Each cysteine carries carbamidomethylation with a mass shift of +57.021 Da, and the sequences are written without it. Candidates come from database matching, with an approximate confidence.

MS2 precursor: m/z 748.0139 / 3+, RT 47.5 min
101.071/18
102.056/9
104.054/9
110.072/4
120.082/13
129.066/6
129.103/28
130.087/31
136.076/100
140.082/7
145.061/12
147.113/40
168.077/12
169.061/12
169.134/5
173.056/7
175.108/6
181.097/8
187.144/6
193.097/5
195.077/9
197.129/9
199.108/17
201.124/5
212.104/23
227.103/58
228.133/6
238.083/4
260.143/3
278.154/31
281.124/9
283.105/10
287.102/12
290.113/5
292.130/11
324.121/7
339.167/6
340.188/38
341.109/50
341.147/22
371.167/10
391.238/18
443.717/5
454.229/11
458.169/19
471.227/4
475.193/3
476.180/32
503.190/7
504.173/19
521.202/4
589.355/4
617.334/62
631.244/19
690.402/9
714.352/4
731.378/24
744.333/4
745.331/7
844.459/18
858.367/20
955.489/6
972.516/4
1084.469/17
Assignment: TTPAECESNGGEATFTVETLK
Confidence in the match: low, 60%
Runners-up: something else (low, 40%)
Precursor neutral mass: 2241.020 Da
Labelled peaks:
Imm-E 102.056
Imm-F 120.082
y1-H2O 129.103
y1-NH3 130.087
y1 147.113
a2 175.108
y5 589.355
y6 690.402

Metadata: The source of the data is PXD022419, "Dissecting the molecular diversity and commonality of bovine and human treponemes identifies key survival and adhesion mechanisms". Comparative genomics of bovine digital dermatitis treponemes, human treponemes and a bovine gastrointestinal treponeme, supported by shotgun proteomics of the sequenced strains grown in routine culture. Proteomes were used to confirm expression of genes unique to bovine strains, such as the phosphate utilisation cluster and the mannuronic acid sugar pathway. Recorded for this sample: material: cell pellet. The peptides come from proteins digested with trypsin. These spectra were measured on Q Exactive.